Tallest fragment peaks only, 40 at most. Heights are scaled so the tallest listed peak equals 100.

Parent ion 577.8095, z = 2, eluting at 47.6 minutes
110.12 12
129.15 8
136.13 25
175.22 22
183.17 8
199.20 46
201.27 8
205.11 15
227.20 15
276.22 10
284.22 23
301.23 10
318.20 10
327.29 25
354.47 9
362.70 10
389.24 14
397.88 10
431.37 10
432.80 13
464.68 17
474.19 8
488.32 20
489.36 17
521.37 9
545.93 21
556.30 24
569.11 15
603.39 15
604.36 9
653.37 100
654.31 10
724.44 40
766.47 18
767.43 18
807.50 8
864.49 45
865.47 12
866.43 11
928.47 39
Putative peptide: LLGM[+15.9949]APPHFR - very high, 99%
PTMs: oxidation on M4
Explained intensity: 55%
Bond coverage: 7 of 9
Order not fixed by the main ion series: P7-F9
Identified fragments:
mz,ion
653.37,y5
199.20,a2
724.44,y6
928.47,y8
327.29,y5^2+
556.30,y4
284.22,b3
175.22,y1
464.68,y8^2+
569.11,prec-H2O^2+
227.20,b2
110.12,H immonium
654.31,y5 isotope
362.70,y6^2+
431.37,b4
521.37,y9^2+

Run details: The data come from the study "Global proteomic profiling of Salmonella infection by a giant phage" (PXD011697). Experimental condition: organism: Salmonella enterica serovar Typhimurium; material: cells; medium: M9CA medium with glucose. Protein digestion was performed with trypsin. These spectra were measured on Orbitrap Fusion Lumos. Fragment m/z values are accurate only to about 0.5.